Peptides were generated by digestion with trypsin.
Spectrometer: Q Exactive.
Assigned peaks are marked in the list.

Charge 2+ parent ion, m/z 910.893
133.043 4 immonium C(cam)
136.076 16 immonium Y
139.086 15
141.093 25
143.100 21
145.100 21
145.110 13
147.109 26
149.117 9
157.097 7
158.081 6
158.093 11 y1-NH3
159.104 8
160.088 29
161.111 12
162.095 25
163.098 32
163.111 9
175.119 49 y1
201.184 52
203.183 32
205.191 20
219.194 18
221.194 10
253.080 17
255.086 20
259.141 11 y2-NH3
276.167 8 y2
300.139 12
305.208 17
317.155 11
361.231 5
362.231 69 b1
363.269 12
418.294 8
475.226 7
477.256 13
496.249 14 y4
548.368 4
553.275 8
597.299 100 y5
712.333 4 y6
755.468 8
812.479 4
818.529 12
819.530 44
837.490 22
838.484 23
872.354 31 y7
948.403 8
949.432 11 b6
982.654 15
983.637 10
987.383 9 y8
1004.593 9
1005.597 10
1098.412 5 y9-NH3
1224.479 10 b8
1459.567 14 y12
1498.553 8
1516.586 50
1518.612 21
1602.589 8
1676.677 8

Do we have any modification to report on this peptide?
Modified: yes (an iTRAQ 8-plex tag on the N-terminus, carbamidomethylation on C4 and carbamidomethylation on C7).

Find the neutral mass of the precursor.
It comes to 1819.771 Da, via (m/z − 1.00728) × 2.

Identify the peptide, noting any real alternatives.
[iTRAQ8plex]-GPSC[Carbamidomethyl]QDC[Carbamidomethyl]DTGYTR [very strong]

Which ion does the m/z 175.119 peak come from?
The ion observed at m/z 175.119 is y1. It represents the last residue (R), charge 1+.

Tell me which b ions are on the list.
b1, b6 and b8.